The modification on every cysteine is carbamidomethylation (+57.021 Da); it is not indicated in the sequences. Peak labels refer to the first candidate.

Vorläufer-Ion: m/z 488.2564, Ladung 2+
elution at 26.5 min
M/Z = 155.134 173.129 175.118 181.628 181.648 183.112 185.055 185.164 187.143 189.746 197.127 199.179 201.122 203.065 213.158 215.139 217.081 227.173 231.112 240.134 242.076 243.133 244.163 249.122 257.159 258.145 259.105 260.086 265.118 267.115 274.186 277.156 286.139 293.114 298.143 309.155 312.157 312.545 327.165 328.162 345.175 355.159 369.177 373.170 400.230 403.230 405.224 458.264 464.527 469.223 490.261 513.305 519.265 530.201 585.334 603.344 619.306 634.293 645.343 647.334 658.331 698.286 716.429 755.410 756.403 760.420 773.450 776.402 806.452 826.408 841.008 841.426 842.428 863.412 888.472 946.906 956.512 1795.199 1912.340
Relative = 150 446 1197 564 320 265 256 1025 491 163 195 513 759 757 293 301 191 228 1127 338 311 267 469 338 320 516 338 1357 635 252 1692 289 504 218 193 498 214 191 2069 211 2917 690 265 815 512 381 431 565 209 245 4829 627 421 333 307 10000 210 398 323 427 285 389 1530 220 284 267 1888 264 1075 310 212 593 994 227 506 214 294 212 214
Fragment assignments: 175.118 (y1) | 274.186 (y2) | 403.230 (y3) | 490.261 (y4) | 603.344 (y5) | 716.429 (y6) | 773.450 (y7) | 888.472 (y8) | 203.065 (b2) | 260.086 (b3) | 373.170 (b4) | 257.159 (y2-NH3) | 585.334 (y5-H2O) | 185.055 (b2-H2O) | 242.076 (b3-H2O) | 355.159 (b4-H2O) | 469.223 (b5-NH3) | 345.175 (a4) | 173.129 (internal-IS-CO) | 183.112 (internal-IS-H2O) | 199.179 (internal-II-CO) | 201.122 (internal-IS) | 217.081 (internal-SE) | 227.173 (internal-II) | 286.139 (internal-N(+0.98)GI)
Top hit: SN(+0.98)GIISEVR 99%
Modifications: deamidation on N2
Formula: C40H70N12O16
Monoisotopic mass: 974.5033 Da
Precursor mass error: -5.1 ppm
Bond coverage: 8 of 8
Taxon: Saccharomyces cerevisiae
Precursor neutral mass: 974.498 Da
Order taken from the database: none

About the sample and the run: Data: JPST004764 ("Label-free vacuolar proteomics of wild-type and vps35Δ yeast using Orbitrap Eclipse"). The sample analysed here came from Saccharomyces cerevisiae. Sample details: strain: BY4741; material: isolated vacuoles; genotype: vps35 deletion; time: stationary phase. Proteins were digested with trypsin. Peptides were fragmented with HCD and the spectra were recorded on Orbitrap Eclipse.